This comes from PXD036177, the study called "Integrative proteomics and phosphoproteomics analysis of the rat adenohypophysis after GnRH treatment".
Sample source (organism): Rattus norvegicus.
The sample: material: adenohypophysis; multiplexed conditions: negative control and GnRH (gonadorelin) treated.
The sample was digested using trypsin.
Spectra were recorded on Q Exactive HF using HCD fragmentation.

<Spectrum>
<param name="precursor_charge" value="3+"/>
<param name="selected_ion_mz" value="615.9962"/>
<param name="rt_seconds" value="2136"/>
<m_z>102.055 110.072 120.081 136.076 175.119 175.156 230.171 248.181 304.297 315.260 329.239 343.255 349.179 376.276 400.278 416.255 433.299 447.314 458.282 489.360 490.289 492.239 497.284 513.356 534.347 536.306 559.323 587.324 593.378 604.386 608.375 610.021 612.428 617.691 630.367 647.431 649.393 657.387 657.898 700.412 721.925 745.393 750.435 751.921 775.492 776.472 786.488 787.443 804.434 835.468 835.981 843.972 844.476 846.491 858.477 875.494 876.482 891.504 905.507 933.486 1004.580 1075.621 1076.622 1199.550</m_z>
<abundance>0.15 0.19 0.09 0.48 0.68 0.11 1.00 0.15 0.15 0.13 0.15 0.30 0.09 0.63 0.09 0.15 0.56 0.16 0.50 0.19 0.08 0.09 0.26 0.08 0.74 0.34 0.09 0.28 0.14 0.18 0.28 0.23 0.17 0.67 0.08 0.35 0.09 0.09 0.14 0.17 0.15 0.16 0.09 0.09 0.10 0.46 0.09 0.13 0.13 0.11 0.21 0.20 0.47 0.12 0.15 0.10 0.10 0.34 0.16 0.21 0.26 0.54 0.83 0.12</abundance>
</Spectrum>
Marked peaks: y(1) +K(tmt) (376.28), y(2) +G (433.30), y(3) +T (534.35), y(4) +I (647.43), y(5) +E (776.47), b(1) +(tmt)-L (343.26), b(2) +M(ox) (490.29), b(8) (1199.55), a(1) (315.26), imm. E (102.06), imm. Y (136.08), whole tag (230.17)
Plausible peptides:
  (tmt)-LM(ox)YDNTSEITGK(tmt) (very high, 99%)
Elemental formula: C74[13C]8H134N16[15N]2O27S
Precursor mass error: +3.9 ppm
Matched intensity: 32%
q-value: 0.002
Neutral mass: 1844.967 Da
Order taken from the database: Y3-S7